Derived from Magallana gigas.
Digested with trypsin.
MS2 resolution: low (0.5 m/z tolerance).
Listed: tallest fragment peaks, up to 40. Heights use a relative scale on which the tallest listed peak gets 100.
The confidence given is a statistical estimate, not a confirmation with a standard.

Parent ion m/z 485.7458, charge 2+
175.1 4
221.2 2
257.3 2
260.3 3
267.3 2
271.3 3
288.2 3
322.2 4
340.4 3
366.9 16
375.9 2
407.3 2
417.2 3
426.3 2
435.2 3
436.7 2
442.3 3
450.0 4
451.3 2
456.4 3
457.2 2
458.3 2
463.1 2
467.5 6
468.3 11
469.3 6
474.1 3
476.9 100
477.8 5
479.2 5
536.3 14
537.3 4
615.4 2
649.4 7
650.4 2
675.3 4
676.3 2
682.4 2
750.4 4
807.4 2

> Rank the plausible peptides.
YGTLGSGSTK
ID confidence: 99%

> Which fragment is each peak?
* 322.2 = b3
* 366.9 = y8-H2O 2+
* 407.3 = a4
* 417.2 = b4-H2O
* 435.2 = b4
* 474.1 = b5-H2O
* 476.9 = parent-H2O 2+
* 479.2 = y5
* 536.3 = y6
* 537.3 = y6 iso1
* 649.4 = y7
* 650.4 = y7 iso1
* 750.4 = y8

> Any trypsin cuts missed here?
Missed cleavages: none.

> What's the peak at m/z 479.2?
Peak m/z 479.2 -> y5: the last 5 residues (SGSTK), charge 1+.

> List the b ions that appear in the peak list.
b3 and b4.